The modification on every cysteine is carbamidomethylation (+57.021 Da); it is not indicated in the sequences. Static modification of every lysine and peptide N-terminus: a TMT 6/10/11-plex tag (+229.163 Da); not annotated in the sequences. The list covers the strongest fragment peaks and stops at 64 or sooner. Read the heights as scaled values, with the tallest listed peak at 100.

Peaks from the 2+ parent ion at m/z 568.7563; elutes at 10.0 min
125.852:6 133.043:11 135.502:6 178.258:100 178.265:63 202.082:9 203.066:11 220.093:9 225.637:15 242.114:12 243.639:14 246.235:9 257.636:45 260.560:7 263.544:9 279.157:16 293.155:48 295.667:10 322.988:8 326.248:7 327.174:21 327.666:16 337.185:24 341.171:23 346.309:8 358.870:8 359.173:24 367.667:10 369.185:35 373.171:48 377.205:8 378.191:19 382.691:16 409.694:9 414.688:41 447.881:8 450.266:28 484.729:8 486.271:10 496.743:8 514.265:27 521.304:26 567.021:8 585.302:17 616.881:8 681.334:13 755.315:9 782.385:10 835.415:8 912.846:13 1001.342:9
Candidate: M(ox)HACTANS, probability 99%
PTMs: oxidation on M1 | Theoretical neutral mass: 1135.4953 Da | Precursor mass error: +2.4 ppm | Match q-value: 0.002 | Species: Cricetulus griseus | Observed mass: 1135.498 Da | Order taken from the database: T5-A6, N7-S8
Identified fragments: 220.09 [y2], 377.21 [b1], 514.27 [b2], 585.30 [b3], 373.17 [b4^2], 202.08 [y2-H2O], 203.07 [y2-NH3], 450.27 [b2-CH4SO], 521.30 [b3-CH4SO], 681.33 [b4-CH4SO], 782.39 [b5-CH4SO], 414.69 [b5-H2O^2], 486.27 [a2], 133.04 [Imm-C(cam)]

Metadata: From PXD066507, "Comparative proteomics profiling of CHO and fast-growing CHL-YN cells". The sample under study is from Cricetulus griseus. Experimental condition: tmt channels: CHO-K1-IgG cells, CHL-YN-IgG cells, lung tissue (triplicates); fraction: 12. The enzyme used for digestion was trypsin. Run on Orbitrap Fusion Lumos, fragmented with HCD.